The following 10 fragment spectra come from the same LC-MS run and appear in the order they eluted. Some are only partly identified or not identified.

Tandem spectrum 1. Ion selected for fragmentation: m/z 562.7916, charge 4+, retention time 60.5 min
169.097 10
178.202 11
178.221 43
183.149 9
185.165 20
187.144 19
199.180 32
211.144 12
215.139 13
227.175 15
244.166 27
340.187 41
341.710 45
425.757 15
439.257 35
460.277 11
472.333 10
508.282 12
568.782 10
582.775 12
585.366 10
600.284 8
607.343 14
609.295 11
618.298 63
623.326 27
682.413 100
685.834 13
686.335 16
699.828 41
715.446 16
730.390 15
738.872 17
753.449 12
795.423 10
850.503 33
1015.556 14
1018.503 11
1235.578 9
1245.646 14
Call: K(gg)SNC(cam)KPSTFAYPAPLEVPK 0.70; or KSNC(cam)K(gg)PSTFAYPAPLEVPK 0.15
Localization is not certain.
Interpreted peaks (top candidate):
682.413  y6
618.298  b10(2+)
341.710  y6(2+)
340.187  int(PLE)
699.828  b11(2+)
439.257  int(PLEV)
850.503  y8
244.166  y2
425.757  y8(2+)
607.343  y11-H2O(2+)
211.144  int(PL)
582.775  b9(2+)
753.449  y7
609.295  b10-H2O(2+)
585.366  y5
169.097  int(PA)
1235.578  b10
183.149  int(PL-CO)

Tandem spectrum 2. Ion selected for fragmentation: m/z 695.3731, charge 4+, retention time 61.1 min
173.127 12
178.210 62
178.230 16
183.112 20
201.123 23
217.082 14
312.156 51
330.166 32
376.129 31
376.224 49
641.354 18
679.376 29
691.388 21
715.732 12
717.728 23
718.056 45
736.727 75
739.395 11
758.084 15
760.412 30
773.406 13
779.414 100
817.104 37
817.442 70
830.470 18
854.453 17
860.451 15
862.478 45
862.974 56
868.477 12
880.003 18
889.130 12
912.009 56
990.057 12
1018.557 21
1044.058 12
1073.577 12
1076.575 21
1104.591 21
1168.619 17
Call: ISELGAGN(deam)GGVVTK(gg)VQHRPSGLIM(ox)AR 0.90
Precursor mass error: +1.0 ppm
Interpreted peaks:
779.414  y22(3+)
736.727  y20(3+)
817.442  y23(3+) M+1
862.974  y14(2+) M+1
912.009  y15(2+)
312.156  b3-H2O
862.478  y14(2+)
718.056  y19(3+) M+1
817.104  y23(3+)
330.166  b3
760.412  y21(3+)
679.376  y18(3+)
201.123  b2
717.728  y19(3+)
1104.591  y20(2+)
1018.557  y18(2+)
183.112  b2-H2O
830.470  y14-CH4SO(2+)
880.003  y15-CH4SO(2+)
641.354  y11(2+)
1168.619  y22(2+)
860.451  y8
217.082  int(SE)
889.130  y25(3+)
990.057  y17(2+)
173.127  a2

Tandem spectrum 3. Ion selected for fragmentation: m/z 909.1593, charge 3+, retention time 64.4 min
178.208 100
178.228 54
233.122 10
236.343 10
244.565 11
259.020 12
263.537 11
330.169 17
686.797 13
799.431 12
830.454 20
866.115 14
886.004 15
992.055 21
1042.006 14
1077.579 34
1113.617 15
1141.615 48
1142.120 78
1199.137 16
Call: ISELGAGNGGVVFK(gg)VSHKPSGLVMAR with an M+1 precursor 0.30; or ISELGAGNGGVVFKVSHK(gg)PSGLVMAR with an M+1 precursor 0.25
Localization is not certain.
Interpreted peaks (top candidate):
1142.120  y22(2+) M+1
1141.615  y22(2+)
1077.579  y20(2+)
992.055  y18(2+)
830.454  y8
330.169  b3

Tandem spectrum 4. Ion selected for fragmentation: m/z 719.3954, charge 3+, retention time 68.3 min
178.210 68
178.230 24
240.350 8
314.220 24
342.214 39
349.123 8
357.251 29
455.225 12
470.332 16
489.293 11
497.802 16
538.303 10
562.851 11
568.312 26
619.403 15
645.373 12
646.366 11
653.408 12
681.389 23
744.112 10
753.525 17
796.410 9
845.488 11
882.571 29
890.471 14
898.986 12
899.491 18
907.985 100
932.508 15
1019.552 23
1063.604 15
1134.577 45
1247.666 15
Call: K(gg)VPDK(gg)LLDSSTVTHLFK 0.40
Interpreted peaks:
907.985  y15(2+)
1134.577  y10
342.214  b2
568.312  int(PDK(gg)L)
314.220  a2
1019.552  y9
681.389  int(PDK(gg)LL)
899.491  y15-H2O(2+) M+1
1247.666  y11
645.373  y5
455.225  int(PDK(gg))
898.986  y15-H2O(2+)
845.488  y7

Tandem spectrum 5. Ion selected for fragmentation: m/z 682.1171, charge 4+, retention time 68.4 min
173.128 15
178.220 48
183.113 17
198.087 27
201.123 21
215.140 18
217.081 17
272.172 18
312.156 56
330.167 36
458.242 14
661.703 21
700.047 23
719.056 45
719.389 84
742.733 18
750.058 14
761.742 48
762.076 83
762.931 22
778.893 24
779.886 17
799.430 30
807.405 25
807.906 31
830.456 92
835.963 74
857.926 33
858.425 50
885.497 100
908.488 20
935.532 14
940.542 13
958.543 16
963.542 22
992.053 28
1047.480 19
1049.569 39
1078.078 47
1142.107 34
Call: ISELGAGN(deam)GGVVFK(gg)VSHKPSGLVMAR 0.90
Precursor mass error: +0.4 ppm
Interpreted peaks:
885.497  y15(2+)
830.456  y8
719.389  y20(3+) M+1
762.076  y22(3+) M+1
835.963  y14(2+)
312.156  b3-H2O
761.742  y22(3+)
1078.078  y20(2+)
719.056  y20(3+)
1049.569  y19(2+)
330.167  b3
1142.107  y22(2+)
799.430  y23(3+)
992.053  y18(2+)
700.047  y19(3+)
963.542  y17(2+)
661.703  y18(3+)
201.123  b2
742.733  y21(3+)
217.081  int(SE)
183.113  b2-H2O
958.543  y9
173.128  a2
940.542  y9-H2O

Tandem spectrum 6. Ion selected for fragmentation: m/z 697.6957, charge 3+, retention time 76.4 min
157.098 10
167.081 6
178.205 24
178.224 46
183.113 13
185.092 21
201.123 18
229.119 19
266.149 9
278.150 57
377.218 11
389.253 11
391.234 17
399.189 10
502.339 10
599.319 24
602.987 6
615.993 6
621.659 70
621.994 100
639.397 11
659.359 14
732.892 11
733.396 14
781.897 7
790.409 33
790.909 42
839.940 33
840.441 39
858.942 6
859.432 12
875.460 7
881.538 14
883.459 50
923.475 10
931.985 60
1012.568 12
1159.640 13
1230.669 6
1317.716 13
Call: LDPSVDFSAFMK(gg)HLK(gg)K 0.90
Precursor mass error: +1.6 ppm
Interpreted peaks:
621.994  y14(3+) M+1
621.659  y14(3+)
931.985  y14(2+)
883.459  y13(2+)
790.909  y11(2+) M+1
840.441  y12(2+) M+1
839.940  y12(2+)
790.409  y11(2+)
229.119  b2
201.123  a2
733.396  y10(2+) M+1
659.359  y9(2+)
881.538  y5
1317.716  y9
1159.640  y7
1012.568  y6
639.397  y4
732.892  y10(2+)
389.253  y2
502.339  y3
923.475  y14-NH3(2+)
399.189  int(DPSV)
781.897  y11-NH3(2+)
1230.669  y8

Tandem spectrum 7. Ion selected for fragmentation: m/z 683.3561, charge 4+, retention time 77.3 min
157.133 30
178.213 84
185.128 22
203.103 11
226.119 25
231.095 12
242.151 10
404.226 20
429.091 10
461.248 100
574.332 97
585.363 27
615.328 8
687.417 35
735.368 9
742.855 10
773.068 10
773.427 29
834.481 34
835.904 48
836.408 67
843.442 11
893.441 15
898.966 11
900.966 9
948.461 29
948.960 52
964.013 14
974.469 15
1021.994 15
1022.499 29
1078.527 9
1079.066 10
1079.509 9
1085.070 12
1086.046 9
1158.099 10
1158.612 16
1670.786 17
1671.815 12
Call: GIEWK(gg)RPTEIC(cam)ADPQFIIGGATR with an M+1 precursor 0.90
Interpreted peaks:
461.248  y5
574.332  y6
836.408  b13(2+) M+1
948.960  b15(2+) M+1
835.904  b13(2+)
687.417  y7
834.481  y8
1022.499  b16(2+) M+1
948.461  b15(2+)
226.119  int(PQ)
404.226  y4
1670.786  b13
1021.994  b16(2+)
1078.527  b17(2+)

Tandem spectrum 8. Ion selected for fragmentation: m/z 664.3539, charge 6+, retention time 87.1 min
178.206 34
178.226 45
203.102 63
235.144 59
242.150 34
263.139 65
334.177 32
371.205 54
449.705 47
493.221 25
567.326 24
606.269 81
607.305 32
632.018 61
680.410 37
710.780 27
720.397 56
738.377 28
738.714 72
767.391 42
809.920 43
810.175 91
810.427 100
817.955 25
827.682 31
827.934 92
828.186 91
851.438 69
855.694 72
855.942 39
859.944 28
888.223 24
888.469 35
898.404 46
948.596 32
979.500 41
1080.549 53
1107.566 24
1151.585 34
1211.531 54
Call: unidentified

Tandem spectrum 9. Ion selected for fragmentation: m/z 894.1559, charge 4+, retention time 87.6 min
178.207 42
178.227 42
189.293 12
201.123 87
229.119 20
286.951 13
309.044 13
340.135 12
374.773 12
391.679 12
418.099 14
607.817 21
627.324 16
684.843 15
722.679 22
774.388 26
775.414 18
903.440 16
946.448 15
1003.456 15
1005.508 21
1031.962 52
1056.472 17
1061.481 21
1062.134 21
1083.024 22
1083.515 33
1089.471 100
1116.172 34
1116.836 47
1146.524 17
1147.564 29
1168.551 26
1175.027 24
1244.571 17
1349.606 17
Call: DIYDK(gg)YGKEGLN(deam)GGGGGGSHFDSPFEFGFTFR 0.90
Precursor mass error: +1.0 ppm
Interpreted peaks:
1089.471  y21(2+)
201.123  a2
1031.962  y20(2+)
1147.564  y9
774.388  y6
1061.481  y29(3+)
229.119  b2
1349.606  y11
627.324  y5
903.440  y7
1003.456  y19(2+)

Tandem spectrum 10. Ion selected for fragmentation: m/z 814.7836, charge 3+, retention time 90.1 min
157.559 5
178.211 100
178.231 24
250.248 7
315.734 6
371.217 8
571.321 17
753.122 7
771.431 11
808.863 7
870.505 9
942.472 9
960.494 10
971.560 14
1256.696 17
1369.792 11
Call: QK(gg)ALNAGYILN(deam)GLTVSIPGLER 0.90
Precursor mass error: +0.5 ppm
Interpreted peaks:
571.321  y5
1256.696  y12
971.560  y9
771.431  y7
1369.792  y13
960.494  b8
942.472  b8-H2O
870.505  y8

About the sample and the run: Taxon: Homo sapiens. Sample details: strain: HEK293T; material: cells; genotype: mysterin wild type overexpression; extract: K-ε-GG ubiquitin remnant peptide enrichment. The protease used was trypsin. The measurements used Orbitrap Fusion Lumos as the mass spectrometer and HCD for fragmentation.